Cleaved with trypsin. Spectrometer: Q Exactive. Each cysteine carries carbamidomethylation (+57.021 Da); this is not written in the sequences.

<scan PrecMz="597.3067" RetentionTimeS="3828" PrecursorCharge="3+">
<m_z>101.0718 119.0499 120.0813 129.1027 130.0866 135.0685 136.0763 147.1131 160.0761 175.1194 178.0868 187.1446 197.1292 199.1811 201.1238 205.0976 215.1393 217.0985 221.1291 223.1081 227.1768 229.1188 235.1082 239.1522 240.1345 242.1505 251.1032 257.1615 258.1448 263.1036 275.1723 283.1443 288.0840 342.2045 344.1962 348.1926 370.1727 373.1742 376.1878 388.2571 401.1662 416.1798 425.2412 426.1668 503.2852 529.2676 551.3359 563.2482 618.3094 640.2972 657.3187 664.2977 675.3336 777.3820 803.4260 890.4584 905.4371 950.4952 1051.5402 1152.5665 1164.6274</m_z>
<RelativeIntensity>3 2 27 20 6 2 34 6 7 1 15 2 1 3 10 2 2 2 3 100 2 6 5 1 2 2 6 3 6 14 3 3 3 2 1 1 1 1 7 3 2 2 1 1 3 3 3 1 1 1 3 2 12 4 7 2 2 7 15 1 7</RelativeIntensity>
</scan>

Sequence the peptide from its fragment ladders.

Precursor at m/z 597.3067 and 3+, hence neutral mass 1788.898 Da.

y ladder as read from the C-terminus, with water plus a proton (19.018) as the base:
y1 147.1131: +128.0953 = K
y2 275.1723: +128.0592 = Q
y3 388.2571: +113.0848 = L/I
y4 503.2852: +115.0281 = D
y5 618.3094: +115.0242 = D
y6 675.3336: +57.0242 = G
y7 803.4260: +128.0924 = K
y8 950.4952: +147.0692 = F
y9 1051.5402: +101.0450 = T
y10 1164.6274: +113.0872 = L/I
Difference between MH+ and the last y ion: 625.28 = an unread stretch

Putting the steps together: [gap 625.28]LTFKGDDLQK. This is not a full sequence. Mass does not tell L from I, so L stands for either.

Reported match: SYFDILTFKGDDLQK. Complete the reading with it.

SYFDI weighs 625.275, for the gap of 625.28.
The peptide's calculated mass is 1788.893 Da.

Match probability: 99%
Assignments: a(2) at 223.11, imm Y at 136.08, imm F at 120.08, y(1)-H2O at 129.10, y(9) at 1051.54, int(FD) at 263.10, y(6) at 675.33, int(DI-CO) at 201.12, y(10) at 1164.63, int(FDI) at 376.19, y(8) at 950.50, y(7) at 803.43, int(DI) at 229.12, y(1)-NH3 at 130.09, y(1) at 147.11, b(2) at 251.10, y(2)-NH3 at 258.14, int(FD-CO) at 235.11, y(4) at 503.29, int(GDD) at 288.08, imm Q at 101.07, int(IL-CO) at 199.18, y(3) at 388.26, y(6)-H2O at 657.32, y(2)-H2O at 257.16, y(2) at 275.17, int(GDDL) at 401.17, int(LT) at 215.14, int(KGDD) at 416.18, int(IL) at 227.18, int(DIL) at 342.20, int(LQ) at 242.15, int(LT-CO) at 187.14, int(YFD) at 426.17, int(LT-H2O) at 197.13, a(3) at 370.17, y(5) at 618.31